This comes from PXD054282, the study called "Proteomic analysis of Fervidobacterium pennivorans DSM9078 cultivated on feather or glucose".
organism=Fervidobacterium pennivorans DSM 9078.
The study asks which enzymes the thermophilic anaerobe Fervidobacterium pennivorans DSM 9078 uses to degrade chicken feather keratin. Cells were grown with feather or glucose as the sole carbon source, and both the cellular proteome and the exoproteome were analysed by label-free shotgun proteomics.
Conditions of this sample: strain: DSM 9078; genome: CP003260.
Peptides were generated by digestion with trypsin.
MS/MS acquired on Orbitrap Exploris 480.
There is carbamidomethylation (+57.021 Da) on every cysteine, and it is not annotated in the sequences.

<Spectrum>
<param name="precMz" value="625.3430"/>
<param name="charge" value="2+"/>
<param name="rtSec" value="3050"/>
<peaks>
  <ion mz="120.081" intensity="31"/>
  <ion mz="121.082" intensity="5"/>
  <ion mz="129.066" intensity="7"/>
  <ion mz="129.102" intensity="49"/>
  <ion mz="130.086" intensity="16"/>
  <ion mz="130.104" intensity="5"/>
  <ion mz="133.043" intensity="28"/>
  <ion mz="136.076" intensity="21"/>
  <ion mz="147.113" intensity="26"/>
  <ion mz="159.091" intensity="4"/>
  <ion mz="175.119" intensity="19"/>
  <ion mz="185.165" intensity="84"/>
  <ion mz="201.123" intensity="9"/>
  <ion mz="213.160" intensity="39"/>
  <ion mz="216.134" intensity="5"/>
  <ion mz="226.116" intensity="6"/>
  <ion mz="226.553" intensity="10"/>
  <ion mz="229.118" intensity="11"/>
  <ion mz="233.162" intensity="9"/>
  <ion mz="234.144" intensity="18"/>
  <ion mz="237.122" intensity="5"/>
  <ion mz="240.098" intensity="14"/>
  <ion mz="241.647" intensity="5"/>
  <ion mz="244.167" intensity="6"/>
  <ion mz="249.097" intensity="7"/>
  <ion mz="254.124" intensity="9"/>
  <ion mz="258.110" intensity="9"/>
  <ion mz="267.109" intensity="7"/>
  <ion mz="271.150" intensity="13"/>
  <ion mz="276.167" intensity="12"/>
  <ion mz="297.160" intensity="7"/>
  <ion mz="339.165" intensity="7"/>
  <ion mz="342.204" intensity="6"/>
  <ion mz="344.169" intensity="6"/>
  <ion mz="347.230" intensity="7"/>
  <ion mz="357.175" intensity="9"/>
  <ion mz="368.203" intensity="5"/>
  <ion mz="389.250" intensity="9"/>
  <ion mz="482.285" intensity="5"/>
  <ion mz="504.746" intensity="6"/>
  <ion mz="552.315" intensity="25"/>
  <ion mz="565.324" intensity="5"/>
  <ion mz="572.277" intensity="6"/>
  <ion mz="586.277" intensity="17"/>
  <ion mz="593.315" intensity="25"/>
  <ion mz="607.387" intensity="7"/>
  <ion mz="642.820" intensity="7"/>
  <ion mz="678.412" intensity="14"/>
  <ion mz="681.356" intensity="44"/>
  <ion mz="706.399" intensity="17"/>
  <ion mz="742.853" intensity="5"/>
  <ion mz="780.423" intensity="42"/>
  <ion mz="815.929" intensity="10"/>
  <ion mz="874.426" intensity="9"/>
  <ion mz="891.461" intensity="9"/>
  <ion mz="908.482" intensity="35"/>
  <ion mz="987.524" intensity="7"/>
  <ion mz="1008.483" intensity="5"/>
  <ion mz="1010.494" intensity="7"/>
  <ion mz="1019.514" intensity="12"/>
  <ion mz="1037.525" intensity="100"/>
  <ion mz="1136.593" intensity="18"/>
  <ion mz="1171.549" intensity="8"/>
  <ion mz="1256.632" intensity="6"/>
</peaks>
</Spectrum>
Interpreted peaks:
  175.12 y1 +R
  276.17 y2 +T
  389.25 y3 +I
  552.32 y4 +Y
  681.36 y5 +E
  780.42 y6 +V
  908.48 y7 +Q
  1037.53 y8 +E
  1136.59 y9 +V
  213.16 b2 +IV
  342.20 b3 +E
  891.46 y7-NH3
  1019.51 y8-H2O
  185.17 a2
  201.12 internal-VE-CO
  229.12 internal-VE
  240.10 internal-EQ-H2O
  258.11 internal-EQ
  339.17 internal-VEQ-H2O
  357.18 internal-VEQ
  136.08 Imm-Y
First choice: IVEQVEYITR, probability 99%
Elemental formula: C56H92N14O18
Calculated mass: 1248.6714 Da
Bond coverage: 9 of 9
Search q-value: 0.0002
Protein's organism: Fervidobacterium pennivorans
Neutral mass: 1248.671 Da
Residues whose order the peaks leave open: none